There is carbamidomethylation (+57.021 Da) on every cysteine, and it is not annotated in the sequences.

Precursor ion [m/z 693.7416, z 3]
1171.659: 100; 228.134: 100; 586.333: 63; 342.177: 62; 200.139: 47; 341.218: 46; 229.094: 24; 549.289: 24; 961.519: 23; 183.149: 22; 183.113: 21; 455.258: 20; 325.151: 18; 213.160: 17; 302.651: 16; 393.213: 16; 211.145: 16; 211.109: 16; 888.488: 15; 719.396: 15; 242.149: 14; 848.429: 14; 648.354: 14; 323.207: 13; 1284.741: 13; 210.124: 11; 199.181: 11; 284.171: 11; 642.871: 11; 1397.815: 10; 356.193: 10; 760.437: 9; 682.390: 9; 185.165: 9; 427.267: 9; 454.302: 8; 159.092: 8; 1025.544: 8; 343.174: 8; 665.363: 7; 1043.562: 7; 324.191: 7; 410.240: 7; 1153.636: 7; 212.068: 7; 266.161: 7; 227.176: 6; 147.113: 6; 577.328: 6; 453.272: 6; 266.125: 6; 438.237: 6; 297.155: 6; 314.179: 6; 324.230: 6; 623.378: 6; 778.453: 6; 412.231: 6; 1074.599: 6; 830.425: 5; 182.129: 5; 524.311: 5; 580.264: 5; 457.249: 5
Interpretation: INNIQVIIPILEAVHQHK, very high
Molecular formula: C95H159N27O25; Precursor mass error: +1.4 ppm; Bonds covered: 15 of 17; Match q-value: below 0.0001; Source protein: Heat shock protein 60 (EmuJ_001190900, A0A068XUP7); Organism: Echinococcus multilocularis; Observed mass: 2078.203 Da
Assigned peaks: y1 147.113 | int. IP-CO 183.149 | int. VI-CO 185.165 | int. II-CO 199.181 | a2 200.139 | b2-H2O 210.124 | b2-NH3 211.109 | int. IP 211.145 | int. VI 213.160 | int. II 227.176 | b2 228.134 | int. NN 229.094 | int. IQ 242.149 | int. HQ 266.125 | y2-H2O 266.161 | y2 284.171 | a3 314.179 | int. IIP 324.230 | b3-NH3 325.151 | int. IQV 341.218 | b3 342.177 | int. NIQ 356.193 | y3 412.231 | a4 427.267 | b4-NH3 438.237 | int. PILE 453.272 | int. IQVI 454.302 | b4 455.258 | int. PILEA 524.311 | y4 549.289 | y10-H2O^2+ 577.328 | y10^2+ 586.333 | int. PILEAV 623.378 | y11^2+ 642.871 | y5 648.354 | b6-NH3 665.363 | b6 682.390 | y6 719.396 | b7-NH3 778.453 | y7-H2O 830.425 | y7 848.429 | y8 961.519 | y9 1074.599 | y10-H2O 1153.636 | y10 1171.659 | y11 1284.741 | y12 1397.815

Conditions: In terms of species, the sample is from Echinococcus multilocularis. Protease for the digest: trypsin. Precursor fragmentation: HCD.